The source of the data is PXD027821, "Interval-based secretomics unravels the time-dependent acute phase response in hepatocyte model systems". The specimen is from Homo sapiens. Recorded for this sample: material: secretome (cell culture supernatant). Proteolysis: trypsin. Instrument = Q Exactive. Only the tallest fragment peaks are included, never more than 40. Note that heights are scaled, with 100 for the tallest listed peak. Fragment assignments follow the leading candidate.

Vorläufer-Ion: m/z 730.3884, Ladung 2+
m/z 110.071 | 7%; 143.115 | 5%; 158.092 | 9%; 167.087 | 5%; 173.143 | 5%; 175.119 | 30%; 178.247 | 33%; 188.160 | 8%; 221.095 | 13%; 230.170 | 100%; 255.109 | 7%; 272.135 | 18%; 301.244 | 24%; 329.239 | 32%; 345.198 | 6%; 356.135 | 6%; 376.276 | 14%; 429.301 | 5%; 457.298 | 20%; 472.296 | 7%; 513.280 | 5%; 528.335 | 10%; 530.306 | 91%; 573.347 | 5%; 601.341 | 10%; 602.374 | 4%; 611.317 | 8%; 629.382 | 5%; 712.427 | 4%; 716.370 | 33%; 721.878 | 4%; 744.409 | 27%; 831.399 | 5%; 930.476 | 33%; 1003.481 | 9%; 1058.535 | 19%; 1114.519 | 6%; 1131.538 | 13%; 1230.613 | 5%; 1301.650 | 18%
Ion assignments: [(175.119, "y1 +R"), (530.306, "y5"), (716.370, "y7 +AD"), (831.399, "y8 +D"), (1003.481, "y10 +AT"), (1131.538, "y11 +Q"), (329.239, "b1 +(tmt)-V"), (457.298, "b2 +Q"), (528.335, "b3 +A"), (629.382, "b4 +T"), (744.409, "b5 +D"), (930.476, "b7 +AD"), (1058.535, "b9 +AG"), (158.092, "y1-NH3"), (272.135, "y2-NH3"), (513.280, "y5-NH3"), (1114.519, "y11-NH3"), (301.244, "a1"), (429.301, "a2"), (721.878, "parent-NH3²⁺"), (230.170, "intact tag")]
What it could be:
1. (tmt)-VQATDADAGLNR 99%
Modifications: a TMT 6/10/11-plex tag on the N-terminus
Molecular formula: C57[13C]4H103N18[15N]O22
Calculated mass: 1458.7630 Da
Precursor mass error: -0.5 ppm
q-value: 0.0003
Source protein: Protocadherin Fat 1 (FAT1, Q14517)
Taxon: Homo sapiens
Order taken from the database: A6-D7, A8-G9, L10-N11